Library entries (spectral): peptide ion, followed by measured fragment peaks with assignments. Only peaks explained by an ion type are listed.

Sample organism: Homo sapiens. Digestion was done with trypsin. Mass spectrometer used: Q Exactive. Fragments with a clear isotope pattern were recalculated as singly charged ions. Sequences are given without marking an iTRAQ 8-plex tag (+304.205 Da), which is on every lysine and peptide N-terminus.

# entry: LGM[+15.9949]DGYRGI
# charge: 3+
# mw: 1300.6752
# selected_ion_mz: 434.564
mass/charge,int %,Annotation
136.0762,28,immonium Y
305.2126,37,tag ion
328.2000,17,y3-NH3
345.2255,16,y3
390.3024,13,a1
418.2977,63,b1
475.3197,99,b2
508.2892,24,y4
565.3116,100,y5
680.3373,79,y6
763.3738,12,y7-CH4SO
820.3978,45,y8-CH4SO
Assignment confidence: 0.99